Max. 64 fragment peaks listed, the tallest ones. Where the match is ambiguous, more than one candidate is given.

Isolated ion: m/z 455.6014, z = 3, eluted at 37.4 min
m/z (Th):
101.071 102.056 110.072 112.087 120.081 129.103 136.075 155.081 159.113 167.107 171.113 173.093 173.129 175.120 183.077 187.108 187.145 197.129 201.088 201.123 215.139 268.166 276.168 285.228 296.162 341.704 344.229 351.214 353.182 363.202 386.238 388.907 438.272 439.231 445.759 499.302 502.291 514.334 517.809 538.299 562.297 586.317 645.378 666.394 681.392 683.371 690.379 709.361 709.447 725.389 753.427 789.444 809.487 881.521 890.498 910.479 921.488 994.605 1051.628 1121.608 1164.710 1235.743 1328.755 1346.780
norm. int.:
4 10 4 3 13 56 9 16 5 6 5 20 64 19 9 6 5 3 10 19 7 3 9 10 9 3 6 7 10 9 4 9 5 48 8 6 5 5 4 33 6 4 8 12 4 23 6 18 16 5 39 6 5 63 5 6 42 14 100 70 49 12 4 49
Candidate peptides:
- EALGIKSKVYTR (99%)
Elemental formula: C61H105N17O18; Monoisotopic mass: 1363.7823 Da; Intensity explained: 50%; Bond coverage: 11 of 11; Protein match: Pirin (PIR, O00625); Species: Homo sapiens; Measured neutral mass: 1363.782 Da; Residues the ladder does not order: none
Annotation: 102.056 = a1, 112.087 = Imm-R-NH3, 136.075 = Imm-Y, 171.113 = internal LG, 173.093 = a2, 175.120 = y1, 183.077 = b2-H2O, 201.088 = b2, 276.168 = y2, 296.162 = b3-H2O, 344.229 = internal KSK, 351.214 = y9 3+, 353.182 = b4-H2O, 386.238 = internal GIKS, 388.907 = y10 3+, 439.231 = y3, 517.809 = y9-NH3 2+, 538.299 = y4, 666.394 = y5, 681.392 = b7-H2O, 753.427 = y6, 809.487 = b8-H2O, 881.521 = y7, 994.605 = y8, 1051.628 = y9, 1164.710 = y10, 1235.743 = y11

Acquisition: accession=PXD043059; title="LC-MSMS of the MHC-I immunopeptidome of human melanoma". Source species: Homo sapiens. The sample: extract: MHC class I immunoprecipitated peptides. Protease treatment was omitted before the peptides were measured. Spectrometer: orbitrap.